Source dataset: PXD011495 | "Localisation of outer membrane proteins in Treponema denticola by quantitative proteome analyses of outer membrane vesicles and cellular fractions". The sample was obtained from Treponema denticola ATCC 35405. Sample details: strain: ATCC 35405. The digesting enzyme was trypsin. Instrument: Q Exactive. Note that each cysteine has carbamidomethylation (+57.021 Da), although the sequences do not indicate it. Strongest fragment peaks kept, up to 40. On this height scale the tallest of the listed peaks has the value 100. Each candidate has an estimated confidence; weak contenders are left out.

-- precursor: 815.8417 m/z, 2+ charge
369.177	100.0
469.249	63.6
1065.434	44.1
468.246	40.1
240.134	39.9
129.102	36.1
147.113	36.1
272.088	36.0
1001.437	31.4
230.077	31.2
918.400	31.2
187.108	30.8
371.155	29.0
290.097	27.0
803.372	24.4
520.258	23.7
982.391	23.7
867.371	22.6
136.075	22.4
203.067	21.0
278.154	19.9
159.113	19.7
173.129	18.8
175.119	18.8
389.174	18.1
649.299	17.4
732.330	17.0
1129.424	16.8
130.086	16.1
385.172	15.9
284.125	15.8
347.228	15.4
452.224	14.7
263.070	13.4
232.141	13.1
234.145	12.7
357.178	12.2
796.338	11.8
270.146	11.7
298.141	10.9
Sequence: VSDSIM[Oxidation]DAM[Oxidation]ENQMK
Confidence: secure
Modifications: oxidation on M6 and oxidation on M9
Formula: C63H107N17O27S3
Intensity explained: 49%
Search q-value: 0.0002
Source protein: SPFH domain/Band 7 family protein (TDE_0704, Q73PU2)
Location: 170-183
Protein's organism: Treponema denticola
Observed mass: 1629.669 Da
Peak assignments:
ion	m/z
y_1-H2O	129.102
y_1-NH3	130.086
y_1	147.113
a_2	159.113
b_2	187.108
internal-SDS-H2O	272.088
y_2	278.154
b_3-H2O	284.125
internal-SDS	290.097
b_4-H2O	371.155
b_4	389.174
y_4	520.258
y_5	649.299
y_6	796.338
y_7-CH4SO	803.372
y_7	867.371
y_8-CH4SO	918.400
b_9	982.391
y_9-CH4SO	1065.434
y_9	1129.424